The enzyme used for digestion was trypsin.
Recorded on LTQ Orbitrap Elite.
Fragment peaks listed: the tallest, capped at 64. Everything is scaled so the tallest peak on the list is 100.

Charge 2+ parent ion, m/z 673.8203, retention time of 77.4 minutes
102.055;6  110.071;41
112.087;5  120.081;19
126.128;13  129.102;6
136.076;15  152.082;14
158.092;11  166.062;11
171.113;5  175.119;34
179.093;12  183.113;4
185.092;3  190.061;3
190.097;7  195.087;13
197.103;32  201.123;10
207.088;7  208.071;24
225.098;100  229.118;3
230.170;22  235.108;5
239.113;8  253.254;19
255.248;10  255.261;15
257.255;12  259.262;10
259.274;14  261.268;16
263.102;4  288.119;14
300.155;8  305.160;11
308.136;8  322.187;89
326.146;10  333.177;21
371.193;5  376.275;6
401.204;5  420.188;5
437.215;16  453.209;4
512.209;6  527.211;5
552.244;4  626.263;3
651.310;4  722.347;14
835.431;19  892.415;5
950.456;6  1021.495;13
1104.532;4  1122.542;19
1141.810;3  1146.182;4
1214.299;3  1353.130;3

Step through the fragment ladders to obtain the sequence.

The precursor at m/z 673.8203, charge 2+, has a neutral mass of 1345.626 Da.

Here is the y series, read from the C-terminus and starting from water plus a proton (19.018):
y1 175.119: +156.101 = R
y2 322.187: +147.068 = F
y3 437.215: +115.028 = D
y4 552.244: +115.029 = D
y5 651.310: +99.066 = V
y6 722.347: +71.037 = A
y7 835.431: +113.084 = L/I
y8 950.456: +115.025 = D
y9 1021.495: +71.039 = A
y10 1122.542: +101.047 = T
The gap from the last y ion to the whole peptide (MH+) is 224.09, which corresponds to maybe H + S; order not shown

Reading from the N-terminal end, the b series starts at a proton (1.007):
b2 225.098: +224.091 = maybe H + S; order not shown
b3 326.146: +101.048 = T
b? 512.209: +186.063 = maybe W, or A + D, or E + G; order not shown

That gives (224.091 Da)TADLAVDDFR; these steps do not settle the rest. Mass does not tell L from I, so L stands for either.

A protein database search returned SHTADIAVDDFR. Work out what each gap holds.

224.091 Da is SH, whose residues add up to 224.091.
The whole peptide comes to 1345.626 Da, against 1345.626 measured.

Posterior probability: 0.99
Labelled peaks: immonium H = 110.071 | immonium R-NH3 = 112.087 | immonium F = 120.081 | y1-NH3 = 158.092 | AV internal = 171.113 | y1 = 175.119 | a2 = 197.103 | DI-CO internal = 201.123 | b2-H2O = 207.088 | b2 = 225.098 | DI internal = 229.118 | DF-CO internal = 235.108 | HT internal = 239.113 | DF internal = 263.102 | TAD internal = 288.119 | ADI internal = 300.155 | y2-NH3 = 305.160 | b3-H2O = 308.136 | y2 = 322.187 | b3 = 326.146 | ADIA internal = 371.193 | TADI internal = 401.204 | y3-NH3 = 420.188 | y3 = 437.215 | b5 = 512.209 | y4 = 552.244 | y5 = 651.310 | y6 = 722.347 | y7 = 835.431 | b9-H2O = 892.415 | y8 = 950.456 | y9 = 1021.495 | y10-H2O = 1104.532 | y10 = 1122.542